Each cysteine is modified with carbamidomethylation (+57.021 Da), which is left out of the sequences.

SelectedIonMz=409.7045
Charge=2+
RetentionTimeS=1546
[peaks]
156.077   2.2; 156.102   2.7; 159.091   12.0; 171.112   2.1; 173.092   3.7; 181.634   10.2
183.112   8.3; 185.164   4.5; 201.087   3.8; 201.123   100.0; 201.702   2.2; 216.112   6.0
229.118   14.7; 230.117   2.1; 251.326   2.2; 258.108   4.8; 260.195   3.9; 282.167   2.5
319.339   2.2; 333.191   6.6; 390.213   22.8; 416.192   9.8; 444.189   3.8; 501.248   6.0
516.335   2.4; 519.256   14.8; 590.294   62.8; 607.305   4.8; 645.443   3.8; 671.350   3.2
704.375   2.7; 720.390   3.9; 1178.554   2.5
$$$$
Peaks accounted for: {"333.19": "y2", "390.21": "y3", "519.26": "y4", "590.29": "y5", "229.12": "b2", "501.25": "y4-H2O", "201.12": "a2", "173.09": "int. AE-CO", "201.09": "int. AE", "258.11": "int. AEG", "444.19": "int. AEGW", "159.09": "immonium W"}
Best hit: DLAEGWK
Assignment confidence: confident
Modifications: none; Elemental formula: C37H55N9O12; Theoretical neutral mass: 817.3970 Da; Precursor mass error: -3.1 ppm; Matched intensity: 75%; Backbone bonds with an ion: 4 of 6; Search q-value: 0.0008; From protein: Non-histone protein 10 (NHP10, Q03435); Position in protein: 123-129; Protein's organism: Saccharomyces cerevisiae; Precursor neutral mass: 817.394 Da; Stretches of unproven order: D1-L2, W6-K7

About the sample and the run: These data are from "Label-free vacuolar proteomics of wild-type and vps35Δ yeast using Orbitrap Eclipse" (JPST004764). The sample is from Saccharomyces cerevisiae. Enzymatic digestion was performed using trypsin. Spectra from Orbitrap Eclipse, fragmentation method HCD.